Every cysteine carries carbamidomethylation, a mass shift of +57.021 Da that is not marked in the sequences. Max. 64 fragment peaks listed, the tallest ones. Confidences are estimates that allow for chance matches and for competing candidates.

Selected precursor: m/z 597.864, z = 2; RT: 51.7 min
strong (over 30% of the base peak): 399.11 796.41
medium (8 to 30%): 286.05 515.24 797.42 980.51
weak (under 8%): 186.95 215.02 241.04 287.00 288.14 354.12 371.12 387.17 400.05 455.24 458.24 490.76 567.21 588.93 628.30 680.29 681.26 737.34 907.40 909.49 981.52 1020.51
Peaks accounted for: 186.95 [a2]; 215.02 [b2]; 286.05 [b3]; 288.14 [y2]; 371.12 [a4]; 387.17 [y3]; 399.11 [b4]; 400.05 [b4 M+1]; 455.24 [y9^2+]; 458.24 [y4]; 490.76 [y10^2+]; 515.24 [y5]; 567.21 [b6]; 588.93 [p-18^2+]; 628.30 [y6]; 680.29 [b7]; 737.34 [b8]; 796.41 [y8]; 797.42 [y8 M+1]; 907.40 [b10]; 909.49 [y9]; 980.51 [y10]; 981.52 [y10 M+1]; 1020.51 [b11]
Rank 1: DVALPALGAVLR, probability 0.99
Molecular formula: C54H95N15O15 | Matched intensity: 98% | Bonds covered: 9 of 11 | Measured neutral mass: 1193.713 Da | Residues the ladder does not order: D1-V2, P5-A6

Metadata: Recorded for this sample: run type: standard; material: synthetic tryptic peptide pool. Mass spectrometer Orbitrap Fusion ETD, fragmentation CID. Fragment tolerance: 0.5 m/z. Material: synthetic peptides.